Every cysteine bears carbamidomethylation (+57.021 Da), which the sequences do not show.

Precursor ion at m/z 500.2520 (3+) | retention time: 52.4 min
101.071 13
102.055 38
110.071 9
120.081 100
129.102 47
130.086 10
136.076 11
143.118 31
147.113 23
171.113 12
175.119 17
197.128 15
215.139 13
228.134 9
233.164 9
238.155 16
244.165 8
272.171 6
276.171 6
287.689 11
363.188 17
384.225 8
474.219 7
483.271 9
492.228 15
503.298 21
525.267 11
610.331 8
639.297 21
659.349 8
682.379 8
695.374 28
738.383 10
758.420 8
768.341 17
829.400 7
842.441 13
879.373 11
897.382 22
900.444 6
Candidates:
1. FKQVVEEFESEK (prob. 0.99)
Monoisotopic mass: 1497.7351 Da; Mass error: -0.6 ppm; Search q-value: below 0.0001; Neutral mass: 1497.734 Da
Ion assignments:
101.071 13 imm(Q)
102.055 38 imm(E)
110.071 9 ?
120.081 100 imm(F)
129.102 47 y1-H2O
130.086 10 y1-NH3
136.076 11 ?
143.118 31 ?
147.113 23 y1
171.113 12 ?
175.119 17 ?
197.128 15 ?
215.139 13 ?
228.134 9 QV internal
233.164 9 ?
238.155 16 ?
244.165 8 ?
272.171 6 ?
276.171 6 b2
287.689 11 ?
363.188 17 y3
384.225 8 ?
474.219 7 y4-H2O
483.271 9 ?
492.228 15 y4
503.298 21 b4
525.267 11 ?
610.331 8 ?
639.297 21 y5
659.349 8 ?
682.379 8 ?
695.374 28 ?
738.383 10 ?
758.420 8 ?
768.341 17 y6
829.400 7 ?
842.441 13 b7-H2O
879.373 11 y7-H2O
897.382 22 y7
900.444 6 ?

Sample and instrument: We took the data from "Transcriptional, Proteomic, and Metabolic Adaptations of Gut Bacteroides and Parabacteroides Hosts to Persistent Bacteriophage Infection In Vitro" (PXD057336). The protease used was trypsin. The measurements used Orbitrap Exploris 480 as the mass spectrometer and HCD for fragmentation.